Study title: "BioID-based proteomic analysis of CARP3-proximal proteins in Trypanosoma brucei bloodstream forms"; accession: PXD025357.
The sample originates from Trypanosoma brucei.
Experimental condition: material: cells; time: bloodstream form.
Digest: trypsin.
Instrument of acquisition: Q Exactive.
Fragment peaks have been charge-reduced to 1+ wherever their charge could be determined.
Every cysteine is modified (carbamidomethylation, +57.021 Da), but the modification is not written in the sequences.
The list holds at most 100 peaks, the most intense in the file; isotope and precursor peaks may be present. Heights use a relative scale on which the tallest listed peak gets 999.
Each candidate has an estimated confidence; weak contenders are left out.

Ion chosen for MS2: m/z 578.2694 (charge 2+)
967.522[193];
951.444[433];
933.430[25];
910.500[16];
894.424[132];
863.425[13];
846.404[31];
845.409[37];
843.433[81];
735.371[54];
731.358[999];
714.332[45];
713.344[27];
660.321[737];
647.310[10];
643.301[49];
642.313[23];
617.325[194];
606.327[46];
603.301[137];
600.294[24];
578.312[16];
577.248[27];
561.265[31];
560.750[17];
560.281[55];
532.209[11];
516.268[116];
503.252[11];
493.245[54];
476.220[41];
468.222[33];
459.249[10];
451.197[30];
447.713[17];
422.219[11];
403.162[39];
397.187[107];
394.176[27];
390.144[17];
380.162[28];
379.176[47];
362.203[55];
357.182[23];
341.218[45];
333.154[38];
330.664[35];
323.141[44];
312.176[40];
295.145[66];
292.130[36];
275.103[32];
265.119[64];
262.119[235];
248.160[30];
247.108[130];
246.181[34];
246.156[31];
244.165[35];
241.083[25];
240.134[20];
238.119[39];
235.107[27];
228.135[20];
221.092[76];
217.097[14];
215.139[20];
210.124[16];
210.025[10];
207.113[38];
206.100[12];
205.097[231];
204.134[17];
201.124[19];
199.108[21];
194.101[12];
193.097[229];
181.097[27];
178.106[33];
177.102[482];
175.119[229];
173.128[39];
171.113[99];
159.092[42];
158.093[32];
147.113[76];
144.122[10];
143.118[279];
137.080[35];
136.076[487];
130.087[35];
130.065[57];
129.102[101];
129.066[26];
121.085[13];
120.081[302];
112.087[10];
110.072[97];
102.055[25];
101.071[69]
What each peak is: 175.119 is y1 +R; 312.176 is y2 +H; 459.249 is y3 +F; 516.268 is y4 +G; 603.301 is y5 +S; 660.321 is y6 +G; 330.664 is y6²⁺; 731.358 is y7 +A; 894.424 is y8 +Y; 447.713 is y8²⁺; 951.444 is y9 +G; 476.220 is y9²⁺; 205.097 is b2 +GF; 262.119 is b3 +G; 158.093 is y1-NH3; 642.313 is y6-H2O; 643.301 is y6-NH3; 713.344 is y7-H2O; 714.332 is y7-NH3; 357.182 is y7-H2O²⁺; 933.430 is y9-H2O; 177.102 is a2; 101.071 is int AG-CO; 129.066 is int AG; 193.097 is int GY-CO; 207.113 is int YA-CO; 221.092 is int GY; 235.107 is int YA; 292.130 is int GYA; 110.072 is immonium H; 112.087 is immonium R-NH3; 120.081 is immonium F; 136.076 is immonium Y; 121.085 is immonium F+i; 137.080 is immonium Y+i; 178.106 is a2+i; 194.101 is int GY-CO+i; 206.100 is b2+i
Rank 1: GFGYAGSGFHR
Certainty: 0.99
Not ruled out: none in contention
Calculated mass: 1154.5257 Da; Cleavages seen: 9 of 10; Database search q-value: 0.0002; Measured neutral mass: 1154.524 Da; Order taken from the database: G1-F2